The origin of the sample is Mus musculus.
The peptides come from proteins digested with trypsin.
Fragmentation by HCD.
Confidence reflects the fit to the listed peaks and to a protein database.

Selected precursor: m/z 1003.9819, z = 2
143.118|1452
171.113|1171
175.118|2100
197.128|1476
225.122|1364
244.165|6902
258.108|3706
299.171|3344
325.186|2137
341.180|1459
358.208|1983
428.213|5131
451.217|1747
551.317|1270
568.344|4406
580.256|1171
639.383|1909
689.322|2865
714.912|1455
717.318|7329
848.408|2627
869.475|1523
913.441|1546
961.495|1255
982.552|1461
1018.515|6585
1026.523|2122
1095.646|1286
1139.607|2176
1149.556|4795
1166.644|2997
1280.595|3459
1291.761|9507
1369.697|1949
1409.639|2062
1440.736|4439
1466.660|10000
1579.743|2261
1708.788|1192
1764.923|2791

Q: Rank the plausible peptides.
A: GIQEIGEMMGLNSTELER
Estimated probability: 99%

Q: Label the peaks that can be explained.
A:
a2: 143.118
b2: 171.113
y1: 175.118
b3: 299.171
b4: 428.213
y7: 848.408
y8: 961.495
y9: 1018.515
y10: 1149.556
y11: 1280.595
y12: 1409.639
y13: 1466.660
y14: 1579.743
y15: 1708.788

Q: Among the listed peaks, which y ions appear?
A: y1, y7, y8, y9, y10, y11, y12, y13, y14 and y15.

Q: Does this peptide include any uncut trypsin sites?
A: Zero missed sites.

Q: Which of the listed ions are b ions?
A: b2, b3 and b4.